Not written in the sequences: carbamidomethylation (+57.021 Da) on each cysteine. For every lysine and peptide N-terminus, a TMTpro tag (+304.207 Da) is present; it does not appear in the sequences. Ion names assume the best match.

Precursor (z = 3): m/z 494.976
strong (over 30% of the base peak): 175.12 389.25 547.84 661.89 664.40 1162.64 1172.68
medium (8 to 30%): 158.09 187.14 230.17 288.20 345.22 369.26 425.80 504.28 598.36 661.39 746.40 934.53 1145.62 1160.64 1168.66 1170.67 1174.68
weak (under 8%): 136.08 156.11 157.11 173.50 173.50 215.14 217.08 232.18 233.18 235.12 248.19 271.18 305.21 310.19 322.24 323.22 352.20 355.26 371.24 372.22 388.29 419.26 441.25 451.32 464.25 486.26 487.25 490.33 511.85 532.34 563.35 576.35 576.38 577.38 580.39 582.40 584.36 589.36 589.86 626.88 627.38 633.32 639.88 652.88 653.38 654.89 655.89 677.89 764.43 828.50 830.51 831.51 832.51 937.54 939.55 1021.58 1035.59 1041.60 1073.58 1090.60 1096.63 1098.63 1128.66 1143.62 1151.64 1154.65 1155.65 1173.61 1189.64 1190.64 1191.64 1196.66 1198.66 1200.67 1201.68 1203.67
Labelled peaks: y1 = 175.12, y2 = 288.20, y3 = 389.25, y4 = 504.28, y5 = 633.32, y6 = 746.40, b1 2+ = 369.26, b2 2+ = 425.80, b3 2+ = 490.33, b4 2+ = 547.84, b5 2+ = 598.36, y1-H2O = 157.11, y1-NH3 = 158.09, y2-NH3 = 271.18, y3-H2O = 371.24, y3-NH3 = 372.22, y4-H2O = 486.26, y4-NH3 = 487.25, b5-H2O 2+ = 589.36, TI-CO internal = 187.14, TI internal = 215.14, DT internal = 217.08, tag ion = 305.21, b5-H2O 2+ 13C = 589.86
Possible peptides:
* KLEDTIR | firm, 99%
PTMs: only the fixed ones; Elemental formula: C53[13C]14H117N13[15N]4O19; Monoisotopic mass: 1481.9063 Da; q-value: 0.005; Protein match: Calcium-dependent secretion activator 1 (Cadps, Q62717); Residues: 870-876; Order taken from the database: none

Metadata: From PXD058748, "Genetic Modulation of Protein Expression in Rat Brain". The biological material was derived from Rattus norvegicus. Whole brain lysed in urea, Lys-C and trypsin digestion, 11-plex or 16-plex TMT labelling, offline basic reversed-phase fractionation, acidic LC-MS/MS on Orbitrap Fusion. Experimental condition: material: whole brain. Proteolytic enzyme: trypsin. The measurements used Orbitrap Fusion as the mass spectrometer and HCD for fragmentation.